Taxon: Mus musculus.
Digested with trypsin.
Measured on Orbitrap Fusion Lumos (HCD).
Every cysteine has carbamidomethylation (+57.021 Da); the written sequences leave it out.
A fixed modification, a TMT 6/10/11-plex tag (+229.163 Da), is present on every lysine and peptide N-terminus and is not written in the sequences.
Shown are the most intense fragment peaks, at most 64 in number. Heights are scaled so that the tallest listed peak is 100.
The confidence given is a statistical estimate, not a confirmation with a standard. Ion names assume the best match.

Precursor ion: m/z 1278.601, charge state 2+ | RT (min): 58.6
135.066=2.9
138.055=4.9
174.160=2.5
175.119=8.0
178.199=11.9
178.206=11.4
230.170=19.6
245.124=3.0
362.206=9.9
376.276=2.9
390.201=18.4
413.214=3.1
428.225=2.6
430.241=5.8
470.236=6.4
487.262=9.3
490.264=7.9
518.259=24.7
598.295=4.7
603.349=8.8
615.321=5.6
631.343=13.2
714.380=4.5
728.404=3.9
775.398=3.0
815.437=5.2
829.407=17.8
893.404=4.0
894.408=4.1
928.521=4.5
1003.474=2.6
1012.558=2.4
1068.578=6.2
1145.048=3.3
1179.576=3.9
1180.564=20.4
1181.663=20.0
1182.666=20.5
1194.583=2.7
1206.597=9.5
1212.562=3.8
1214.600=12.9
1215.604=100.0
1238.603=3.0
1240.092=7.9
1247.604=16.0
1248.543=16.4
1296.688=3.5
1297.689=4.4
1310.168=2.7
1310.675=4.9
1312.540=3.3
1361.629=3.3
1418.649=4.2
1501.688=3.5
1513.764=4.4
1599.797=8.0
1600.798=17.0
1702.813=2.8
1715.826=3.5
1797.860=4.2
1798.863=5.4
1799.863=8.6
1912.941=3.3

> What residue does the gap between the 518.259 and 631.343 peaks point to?
The observed gap, 113.084, agrees with the residue mass of leucine or isoleucine (L/I), 113.084.

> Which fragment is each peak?
518.26: b2; 1182.67: y12-64 isotope; 1181.66: y12-64; 230.17: tag ion; 390.20: b1; 829.41: b5-64; 631.34: b3; 362.21: a1; 487.26: y5; 603.35: a3; 175.12: y1; 1599.80: y16-64; 490.26: a2; 470.24: y5-17; 1068.58: y11-64; 430.24: y4; 615.32: y6; 815.44: y8; 598.30: y6-17; 928.52: y9; 714.38: b4-64; 1297.69: y13-64 isotope; 894.41: b5 isotope; 893.40: b5; 728.40: y7; 1296.69: y13-64; 413.21: y4-17; 245.12: y2-17; 1003.47: b7-64

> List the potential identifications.
CQLM[Oxidation]DSSEDLGM[Oxidation]LSIQGPASR
Match confidence: confident

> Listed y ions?
y1, y4, y5, y6, y7, y8 and y9.